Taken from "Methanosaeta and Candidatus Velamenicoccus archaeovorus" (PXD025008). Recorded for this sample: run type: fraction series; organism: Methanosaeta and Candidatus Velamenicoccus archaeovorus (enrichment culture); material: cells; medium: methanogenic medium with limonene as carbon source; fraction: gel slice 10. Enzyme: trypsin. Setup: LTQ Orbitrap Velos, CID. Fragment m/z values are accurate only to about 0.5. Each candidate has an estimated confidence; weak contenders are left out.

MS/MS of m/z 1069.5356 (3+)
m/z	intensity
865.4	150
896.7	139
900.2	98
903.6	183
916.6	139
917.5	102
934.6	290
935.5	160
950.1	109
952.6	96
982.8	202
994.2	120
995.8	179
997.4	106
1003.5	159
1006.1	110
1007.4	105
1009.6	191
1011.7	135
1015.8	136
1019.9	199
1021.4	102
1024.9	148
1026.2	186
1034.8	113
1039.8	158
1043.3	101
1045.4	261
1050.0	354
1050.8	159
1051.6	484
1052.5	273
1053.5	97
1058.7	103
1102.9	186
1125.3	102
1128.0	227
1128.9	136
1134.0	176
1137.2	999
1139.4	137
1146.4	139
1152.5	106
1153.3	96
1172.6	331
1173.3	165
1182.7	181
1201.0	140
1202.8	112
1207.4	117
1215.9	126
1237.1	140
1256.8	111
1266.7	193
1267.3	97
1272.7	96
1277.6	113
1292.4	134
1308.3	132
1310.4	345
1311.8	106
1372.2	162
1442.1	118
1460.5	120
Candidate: DEAFLSSLAPNYGGN(deam)LDIIGGVVVESGDGALR
Assignment confidence: 40%
Could also be: DEAFLSSLAPN(deam)YGGNLDIIGGVVVESGDGALR 15%; something else 45%
Neutral mass: 3205.585 Da
Annotated peaks for the leading candidate:
903.6 → y9
934.6 → b9
935.5 → b9 isotope
950.1 → y20++
1024.9 → b20++
1137.2 → y23++
1172.6 → y24++
1266.7 → b25++
1272.7 → y26++
1310.4 → b26++
1460.5 → b30++